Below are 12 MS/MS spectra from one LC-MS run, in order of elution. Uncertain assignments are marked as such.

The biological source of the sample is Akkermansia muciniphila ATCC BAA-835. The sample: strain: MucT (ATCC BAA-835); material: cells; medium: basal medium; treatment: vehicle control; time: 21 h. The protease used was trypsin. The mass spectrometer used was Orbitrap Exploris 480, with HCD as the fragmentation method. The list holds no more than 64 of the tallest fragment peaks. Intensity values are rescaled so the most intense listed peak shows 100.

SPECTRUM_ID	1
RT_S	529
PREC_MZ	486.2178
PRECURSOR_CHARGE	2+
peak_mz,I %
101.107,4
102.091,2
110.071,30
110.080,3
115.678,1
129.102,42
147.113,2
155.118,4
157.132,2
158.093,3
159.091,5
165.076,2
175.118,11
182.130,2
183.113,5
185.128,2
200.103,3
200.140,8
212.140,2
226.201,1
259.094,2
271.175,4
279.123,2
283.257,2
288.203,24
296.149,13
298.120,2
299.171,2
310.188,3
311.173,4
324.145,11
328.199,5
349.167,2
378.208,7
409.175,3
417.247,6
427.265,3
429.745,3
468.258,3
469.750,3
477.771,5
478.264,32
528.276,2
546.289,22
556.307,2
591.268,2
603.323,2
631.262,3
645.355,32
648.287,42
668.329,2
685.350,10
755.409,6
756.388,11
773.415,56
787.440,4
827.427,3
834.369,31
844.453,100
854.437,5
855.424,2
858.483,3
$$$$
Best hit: HWGAGNC(+71.04)R (90%)
Cleavages seen: 5 of 7; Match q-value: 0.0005
Fragment matches: 110.07 -> Imm-H, 158.09 -> y1-17, 159.09 -> Imm-W, 175.12 -> y1, 296.15 -> a2, 324.15 -> b2, 349.17 -> y2, 409.18 -> y7-17^2, 591.27 -> y5, 631.26 -> y6-17, 648.29 -> y6, 834.37 -> y7

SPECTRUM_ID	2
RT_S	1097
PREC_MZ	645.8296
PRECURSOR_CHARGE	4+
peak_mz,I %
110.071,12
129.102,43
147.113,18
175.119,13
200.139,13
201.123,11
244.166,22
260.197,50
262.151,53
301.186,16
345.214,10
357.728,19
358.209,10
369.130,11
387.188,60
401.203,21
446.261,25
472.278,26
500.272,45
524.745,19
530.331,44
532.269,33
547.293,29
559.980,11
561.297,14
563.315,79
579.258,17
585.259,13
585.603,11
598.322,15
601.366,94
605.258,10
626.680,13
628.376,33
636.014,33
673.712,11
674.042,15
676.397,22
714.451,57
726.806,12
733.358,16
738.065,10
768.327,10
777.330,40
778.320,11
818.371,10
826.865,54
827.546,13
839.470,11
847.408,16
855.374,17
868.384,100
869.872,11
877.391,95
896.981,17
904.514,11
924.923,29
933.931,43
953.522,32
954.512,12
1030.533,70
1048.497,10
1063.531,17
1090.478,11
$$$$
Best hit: C(+71.04)GHHVEFNERGDTVTIIAGKTPK (70%)
Fragment matches: 110.07 -> Imm-H, 129.10 -> y1-18, 147.11 -> y1, 201.12 -> int(TV), 244.17 -> y2, 301.19 -> y6^2, 345.21 -> y3, 357.73 -> y7^2, 358.21 -> int(AGKT), 369.13 -> b3, 530.33 -> y5, 585.26 -> b15^3, 601.37 -> y6, 605.26 -> b5, 714.45 -> y7, 726.81 -> b12^2, 738.07 -> y20^3, 768.33 -> b13-18^2, 777.33 -> b13^2, 826.87 -> b14^2, 868.38 -> b15-18^2, 877.39 -> b15^2, 924.92 -> b16-18^2, 933.93 -> b16^2

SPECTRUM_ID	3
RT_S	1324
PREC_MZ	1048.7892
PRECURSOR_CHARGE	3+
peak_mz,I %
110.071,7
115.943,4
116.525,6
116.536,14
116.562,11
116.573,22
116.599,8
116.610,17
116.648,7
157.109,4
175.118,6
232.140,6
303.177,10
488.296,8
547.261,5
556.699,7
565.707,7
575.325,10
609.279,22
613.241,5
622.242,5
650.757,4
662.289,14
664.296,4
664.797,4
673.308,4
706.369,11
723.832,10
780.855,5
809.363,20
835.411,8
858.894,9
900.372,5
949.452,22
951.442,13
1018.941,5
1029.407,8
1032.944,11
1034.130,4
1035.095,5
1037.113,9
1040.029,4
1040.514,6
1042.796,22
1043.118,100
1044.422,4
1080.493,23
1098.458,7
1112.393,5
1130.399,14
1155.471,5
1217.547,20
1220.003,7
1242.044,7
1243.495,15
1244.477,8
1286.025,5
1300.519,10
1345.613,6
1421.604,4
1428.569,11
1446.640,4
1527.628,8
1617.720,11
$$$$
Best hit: RFNEDCYCTIGQVGNT(-18.01)QH(+15.99)MNEMSGKAGR (35%)
Fragment matches: 110.07 -> Imm-H, 116.57 -> y2^2, 157.11 -> y1-18, 175.12 -> y1, 232.14 -> y2, 303.18 -> y3, 488.30 -> y5, 547.26 -> b4, 575.33 -> y6, 662.29 -> b5, 706.37 -> y7, 835.41 -> y8, 949.45 -> y9, 1032.94 -> b18^2, 1042.80 -> precursor-18^3, 1043.12 -> precursor-17^3, 1080.49 -> y10, 1098.46 -> b19^2, 1155.47 -> b20^2, 1220.00 -> b21^2, 1242.04 -> y23^2, 1421.60 -> b25^2

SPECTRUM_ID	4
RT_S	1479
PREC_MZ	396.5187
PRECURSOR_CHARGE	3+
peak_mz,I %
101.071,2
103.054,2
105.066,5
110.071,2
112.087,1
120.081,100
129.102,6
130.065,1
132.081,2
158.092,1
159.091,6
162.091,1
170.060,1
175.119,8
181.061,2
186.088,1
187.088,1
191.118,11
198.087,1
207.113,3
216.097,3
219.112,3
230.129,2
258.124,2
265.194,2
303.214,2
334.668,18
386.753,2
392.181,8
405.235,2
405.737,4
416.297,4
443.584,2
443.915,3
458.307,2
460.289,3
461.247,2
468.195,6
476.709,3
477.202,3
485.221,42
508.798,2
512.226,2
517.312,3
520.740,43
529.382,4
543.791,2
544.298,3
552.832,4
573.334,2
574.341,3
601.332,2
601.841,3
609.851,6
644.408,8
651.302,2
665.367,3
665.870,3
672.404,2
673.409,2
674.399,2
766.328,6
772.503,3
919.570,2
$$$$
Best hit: FAWDC(+71.04)YRR (70%)
Fragment matches: 112.09 -> Imm-R-17, 120.08 -> Imm-F, 158.09 -> y1-17, 159.09 -> Imm-W, 175.12 -> y1, 191.12 -> a2, 219.11 -> b2, 230.13 -> int(AW-28), 258.12 -> int(AW), 334.67 -> y4^2, 392.18 -> y5^2, 476.71 -> y6-17^2, 485.22 -> y6^2, 512.23 -> y7-17^2, 520.74 -> y7^2, 651.30 -> y4-17, 766.33 -> y5-17

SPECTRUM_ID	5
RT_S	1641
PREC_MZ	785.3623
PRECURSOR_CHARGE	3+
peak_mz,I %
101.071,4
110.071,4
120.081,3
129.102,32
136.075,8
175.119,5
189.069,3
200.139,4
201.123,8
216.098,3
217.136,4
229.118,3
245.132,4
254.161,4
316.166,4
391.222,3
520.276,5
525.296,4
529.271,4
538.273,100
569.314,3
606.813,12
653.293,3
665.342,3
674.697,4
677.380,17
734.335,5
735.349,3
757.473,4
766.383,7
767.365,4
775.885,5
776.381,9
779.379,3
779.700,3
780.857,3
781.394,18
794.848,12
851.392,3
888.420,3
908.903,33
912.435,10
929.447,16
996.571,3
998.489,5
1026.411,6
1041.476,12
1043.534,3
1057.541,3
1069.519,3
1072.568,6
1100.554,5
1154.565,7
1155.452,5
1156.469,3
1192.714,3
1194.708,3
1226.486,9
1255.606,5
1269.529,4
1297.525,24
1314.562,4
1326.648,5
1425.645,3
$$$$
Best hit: YANNDM(+15.99)ADLEAKLQEADAAGAR via the M+1 peak (30%)
Fragment matches: 101.07 -> Imm-Q, 136.08 -> Imm-Y, 175.12 -> y1, 316.17 -> y7^2, 665.34 -> y13^2, 888.42 -> y9

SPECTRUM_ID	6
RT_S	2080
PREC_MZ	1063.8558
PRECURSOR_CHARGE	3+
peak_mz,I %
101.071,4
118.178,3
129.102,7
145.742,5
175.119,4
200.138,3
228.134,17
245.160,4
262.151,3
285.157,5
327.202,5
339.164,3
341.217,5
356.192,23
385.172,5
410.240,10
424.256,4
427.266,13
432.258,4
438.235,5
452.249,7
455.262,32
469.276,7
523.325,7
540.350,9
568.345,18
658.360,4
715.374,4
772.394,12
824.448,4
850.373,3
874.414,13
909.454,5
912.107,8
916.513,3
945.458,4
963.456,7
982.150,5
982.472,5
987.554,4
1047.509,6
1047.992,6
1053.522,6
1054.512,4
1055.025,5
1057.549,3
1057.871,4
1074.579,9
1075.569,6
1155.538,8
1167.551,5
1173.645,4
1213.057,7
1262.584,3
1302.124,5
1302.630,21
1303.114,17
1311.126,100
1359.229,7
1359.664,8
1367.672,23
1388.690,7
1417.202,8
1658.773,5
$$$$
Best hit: AGVQVLPVDSEHNAIFQCLNGSHGGPEAVSR via the M+1 peak (99%)
Cleavages seen: 18 of 30; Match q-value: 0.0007
Fragment matches: 101.07 -> a2, 175.12 -> y1, 200.14 -> a3, 228.13 -> b3, 262.15 -> y2, 285.16 -> int(GVQ), 327.20 -> int(VQV), 339.16 -> b4-17, 341.22 -> int(QVL), 356.19 -> b4, 427.27 -> a5, 432.26 -> y4, 438.24 -> b5-17, 455.26 -> b5, 540.35 -> a6, 568.35 -> b6, 658.36 -> y6, 715.37 -> y7, 772.39 -> y8, 909.45 -> y9, 1047.51 -> y20^2, 1053.52 -> y11, 1155.54 -> y22^2, 1167.55 -> y12, 1213.06 -> y23^2, 1262.58 -> y24^2, 1302.12 -> y25-18^2, 1302.63 -> y25-18^2 M+1, 1311.13 -> y25^2, 1367.67 -> y26^2, 1417.20 -> y27^2, 1658.77 -> y16

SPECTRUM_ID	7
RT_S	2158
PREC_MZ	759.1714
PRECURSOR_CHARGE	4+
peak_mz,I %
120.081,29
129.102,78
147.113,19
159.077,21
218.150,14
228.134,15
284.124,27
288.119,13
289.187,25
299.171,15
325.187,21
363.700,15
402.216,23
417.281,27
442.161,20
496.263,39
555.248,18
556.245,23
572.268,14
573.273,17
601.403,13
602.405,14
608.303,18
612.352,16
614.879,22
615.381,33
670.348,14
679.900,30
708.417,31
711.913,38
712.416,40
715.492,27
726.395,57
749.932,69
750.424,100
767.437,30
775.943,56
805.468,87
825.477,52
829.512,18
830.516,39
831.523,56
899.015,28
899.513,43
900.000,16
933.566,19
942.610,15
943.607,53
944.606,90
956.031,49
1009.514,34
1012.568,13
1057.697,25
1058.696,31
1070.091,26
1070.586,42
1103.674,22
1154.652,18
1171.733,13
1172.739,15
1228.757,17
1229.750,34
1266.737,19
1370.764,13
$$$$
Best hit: MKAAPINPADINFVQGVYGLKPVLPHSR via the M+1 peak (99%)
Cleavages seen: 16 of 27; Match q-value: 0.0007
Fragment matches: 120.08 -> Imm-F, 284.12 -> int(PAD), 325.19 -> int(PIN), 363.70 -> b7^2, 402.22 -> b4, 496.26 -> y4, 608.30 -> int(PINPAD), 612.35 -> b6, 708.42 -> y6, 711.91 -> y13^2, 712.42 -> y13^2 M+1, 726.40 -> b7, 767.44 -> y14-17^2, 775.94 -> y14^2, 805.47 -> y7, 825.48 -> y15^2, 899.02 -> y16^2, 899.51 -> y16^2 M+1, 933.57 -> y8, 956.03 -> y17^2, 1009.51 -> b10, 1012.57 -> y18^2, 1070.09 -> y19^2, 1070.59 -> y19^2 M+1, 1103.67 -> y10, 1266.74 -> y11

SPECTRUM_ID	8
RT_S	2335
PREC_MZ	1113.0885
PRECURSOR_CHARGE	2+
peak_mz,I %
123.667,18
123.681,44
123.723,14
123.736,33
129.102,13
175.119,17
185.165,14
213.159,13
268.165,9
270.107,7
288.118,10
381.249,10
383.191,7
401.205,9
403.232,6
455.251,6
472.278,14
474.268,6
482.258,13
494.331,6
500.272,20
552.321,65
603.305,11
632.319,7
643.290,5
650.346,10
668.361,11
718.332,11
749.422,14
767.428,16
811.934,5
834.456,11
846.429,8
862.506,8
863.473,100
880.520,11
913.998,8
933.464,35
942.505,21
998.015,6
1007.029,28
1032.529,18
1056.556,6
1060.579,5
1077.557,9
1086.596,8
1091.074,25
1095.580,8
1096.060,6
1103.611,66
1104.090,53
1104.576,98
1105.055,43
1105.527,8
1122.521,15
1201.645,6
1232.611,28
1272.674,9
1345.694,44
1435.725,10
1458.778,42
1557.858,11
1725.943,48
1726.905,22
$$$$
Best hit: LNNFNGLYADLRGTTLC(+71.04)LR (35%)
Fragment matches: 175.12 -> y1, 552.32 -> y9^2, 643.29 -> b6-17, 811.93 -> y14^2, 834.46 -> y7, 942.51 -> y16^2, 1056.56 -> y18^2, 1086.60 -> y9-17, 1104.09 -> precursor-18^2, 1104.58 -> precursor-17^2, 1122.52 -> b10, 1201.65 -> y10-17, 1272.67 -> y11-17, 1435.73 -> y12-17

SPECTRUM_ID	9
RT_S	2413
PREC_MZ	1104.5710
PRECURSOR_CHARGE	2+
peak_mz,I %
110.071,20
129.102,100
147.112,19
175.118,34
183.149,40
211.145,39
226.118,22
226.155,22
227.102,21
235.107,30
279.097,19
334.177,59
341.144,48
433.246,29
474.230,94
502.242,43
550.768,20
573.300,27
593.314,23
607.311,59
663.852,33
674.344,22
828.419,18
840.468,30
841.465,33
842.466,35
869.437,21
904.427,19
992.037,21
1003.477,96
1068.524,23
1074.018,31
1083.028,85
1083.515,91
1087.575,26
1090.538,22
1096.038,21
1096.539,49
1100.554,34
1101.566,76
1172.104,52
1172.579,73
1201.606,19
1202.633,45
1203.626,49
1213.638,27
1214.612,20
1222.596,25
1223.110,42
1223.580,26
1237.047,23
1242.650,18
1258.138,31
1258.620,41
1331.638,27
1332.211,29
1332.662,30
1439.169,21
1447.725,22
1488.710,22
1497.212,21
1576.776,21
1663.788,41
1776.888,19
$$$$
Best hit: SFVVISGANMDFTHLTQIAR via the M+1 peak (30%); alternatively VENRELHSGSTLSFTM(+15.99)RVK via the M+1 peak (20%)
Fragment matches, assuming the first: 110.07 -> Imm-H, 175.12 -> y1, 235.11 -> b2, 334.18 -> b3, 433.25 -> b4, 1332.66 -> y11, 1488.71 -> b14-18

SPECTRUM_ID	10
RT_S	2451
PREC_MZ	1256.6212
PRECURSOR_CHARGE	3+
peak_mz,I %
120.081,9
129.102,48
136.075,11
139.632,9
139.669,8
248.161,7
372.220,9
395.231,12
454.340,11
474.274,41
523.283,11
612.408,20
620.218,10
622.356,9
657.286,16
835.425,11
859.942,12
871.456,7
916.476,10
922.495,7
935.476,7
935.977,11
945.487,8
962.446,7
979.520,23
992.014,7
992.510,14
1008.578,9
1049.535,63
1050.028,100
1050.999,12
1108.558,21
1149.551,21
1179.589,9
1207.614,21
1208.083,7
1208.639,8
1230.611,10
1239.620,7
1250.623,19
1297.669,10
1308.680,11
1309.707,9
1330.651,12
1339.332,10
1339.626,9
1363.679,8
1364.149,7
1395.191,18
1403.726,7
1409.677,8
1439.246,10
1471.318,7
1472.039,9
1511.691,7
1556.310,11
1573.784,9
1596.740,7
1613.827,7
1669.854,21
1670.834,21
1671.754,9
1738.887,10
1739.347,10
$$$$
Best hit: not identified

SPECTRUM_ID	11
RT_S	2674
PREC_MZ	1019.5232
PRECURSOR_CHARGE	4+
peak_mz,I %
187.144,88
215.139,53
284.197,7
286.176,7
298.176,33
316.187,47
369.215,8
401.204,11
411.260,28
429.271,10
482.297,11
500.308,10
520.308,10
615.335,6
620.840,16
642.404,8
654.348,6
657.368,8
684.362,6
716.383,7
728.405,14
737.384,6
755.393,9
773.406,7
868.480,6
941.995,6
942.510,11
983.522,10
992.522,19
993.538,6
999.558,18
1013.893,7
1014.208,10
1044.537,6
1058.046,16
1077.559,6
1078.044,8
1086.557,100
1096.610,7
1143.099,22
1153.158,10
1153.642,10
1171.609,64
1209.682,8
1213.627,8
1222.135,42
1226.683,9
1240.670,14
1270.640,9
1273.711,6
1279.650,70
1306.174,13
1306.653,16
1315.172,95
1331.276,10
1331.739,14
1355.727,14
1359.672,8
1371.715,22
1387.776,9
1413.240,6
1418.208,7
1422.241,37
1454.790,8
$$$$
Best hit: unknown

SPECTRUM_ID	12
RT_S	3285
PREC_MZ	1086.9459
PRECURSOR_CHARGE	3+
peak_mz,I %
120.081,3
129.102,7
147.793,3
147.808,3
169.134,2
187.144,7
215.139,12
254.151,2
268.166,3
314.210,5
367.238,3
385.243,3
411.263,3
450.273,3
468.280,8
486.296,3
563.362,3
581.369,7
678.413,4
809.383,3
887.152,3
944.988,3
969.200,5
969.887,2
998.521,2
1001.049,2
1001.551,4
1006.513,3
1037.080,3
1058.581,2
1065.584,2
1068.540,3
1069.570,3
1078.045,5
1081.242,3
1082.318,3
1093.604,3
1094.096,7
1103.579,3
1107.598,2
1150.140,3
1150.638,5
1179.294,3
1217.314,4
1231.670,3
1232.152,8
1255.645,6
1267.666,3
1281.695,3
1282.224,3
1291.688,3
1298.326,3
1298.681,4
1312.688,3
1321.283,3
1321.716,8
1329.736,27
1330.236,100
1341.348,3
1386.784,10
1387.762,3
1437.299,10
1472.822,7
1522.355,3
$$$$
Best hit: TLVATLPVYLN(+0.98)ALTGMGVHVVTVNDYLARR via the M+1 peak (70%); alternatively TLVATLPVYLNALTGMGVHVVTVN(+0.98)DYLARR via the M+1 peak (15%)
Fragment matches, assuming the first: 187.14 -> a2, 215.14 -> b2, 314.21 -> b3, 367.24 -> b4-18, 385.24 -> b4, 411.26 -> int(TLPV), 468.28 -> b5-18, 486.30 -> b5, 581.37 -> b6-18, 678.41 -> y5, 1001.05 -> y18^2, 1001.55 -> y18^2 M+1, 1094.10 -> y20^2, 1107.60 -> y9, 1150.64 -> y21^2, 1232.15 -> y22^2, 1281.70 -> y23^2, 1321.72 -> y24-17^2, 1330.24 -> y24^2, 1386.78 -> y25^2, 1437.30 -> y26^2, 1472.82 -> y27^2, 1522.36 -> y28^2